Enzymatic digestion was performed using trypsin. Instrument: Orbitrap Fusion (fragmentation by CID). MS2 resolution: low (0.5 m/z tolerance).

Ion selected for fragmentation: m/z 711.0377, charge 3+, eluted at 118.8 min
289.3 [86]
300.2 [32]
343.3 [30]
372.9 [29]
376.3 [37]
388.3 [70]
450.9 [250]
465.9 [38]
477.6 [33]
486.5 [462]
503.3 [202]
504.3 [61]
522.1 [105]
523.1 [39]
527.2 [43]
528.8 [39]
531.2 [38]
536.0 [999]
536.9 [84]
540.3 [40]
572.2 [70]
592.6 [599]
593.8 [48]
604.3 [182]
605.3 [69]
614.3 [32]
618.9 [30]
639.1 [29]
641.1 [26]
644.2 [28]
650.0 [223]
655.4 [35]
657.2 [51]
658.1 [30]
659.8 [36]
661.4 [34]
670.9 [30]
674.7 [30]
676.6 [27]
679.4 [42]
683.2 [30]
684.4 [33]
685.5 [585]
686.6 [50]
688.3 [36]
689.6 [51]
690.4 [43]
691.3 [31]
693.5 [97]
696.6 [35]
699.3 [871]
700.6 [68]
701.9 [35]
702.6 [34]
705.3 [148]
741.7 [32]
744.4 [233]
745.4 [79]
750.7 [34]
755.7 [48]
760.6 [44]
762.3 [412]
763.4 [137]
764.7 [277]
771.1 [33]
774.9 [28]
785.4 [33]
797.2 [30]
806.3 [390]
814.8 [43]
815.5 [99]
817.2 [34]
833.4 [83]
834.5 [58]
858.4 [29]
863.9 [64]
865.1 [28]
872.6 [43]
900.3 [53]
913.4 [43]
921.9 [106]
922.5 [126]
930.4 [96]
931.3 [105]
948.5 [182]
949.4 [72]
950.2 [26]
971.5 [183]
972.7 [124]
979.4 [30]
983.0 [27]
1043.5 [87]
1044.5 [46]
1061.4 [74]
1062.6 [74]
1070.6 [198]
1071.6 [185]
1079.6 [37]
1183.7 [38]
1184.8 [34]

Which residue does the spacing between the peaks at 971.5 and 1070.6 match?
The spacing of 99.1 matches valine (V), whose residue mass is 99.1.

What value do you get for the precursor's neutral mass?
The calculation (m/z − 1.00728) × 3 returns 2130.091 Da.

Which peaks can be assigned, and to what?
y2+ +NR 289.3, y4+ +DV 503.3, y5+ +T 604.3, y6+ +T 705.3, y7+ +G 762.3, y8+ +A 833.4, y9+ +D 948.5, y10+ +I 1061.4, b1+ +[TMT6plex]-L 343.3, b6++ 450.9, b7+ +A 971.5, b7++ 486.5, b8+ +V 1070.6, b8++ 536.0, b9+ +I 1183.7, b9++ 592.6, b10++ +D 650.0, b11++ +A 685.5, b13++ +GT 764.7, b16++ +TDV 921.9, y6-NH3+ 688.3, y7-H2O+ 744.4, y9-H2O+ 930.4, y10-H2O+ 1043.5, y4+ isotope 504.3, y5+ isotope 605.3, y7+ isotope 763.4, y8+ isotope 834.5, y9+ isotope 949.4, b7+ isotope 972.7, b9+ isotope 1184.8

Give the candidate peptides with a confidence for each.
- [TMT6plex]-LAGWNEAVIDAGTTDVNR [99%]

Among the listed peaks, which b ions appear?
b1, b6, b7, b8, b9, b10, b11, b13 and b16.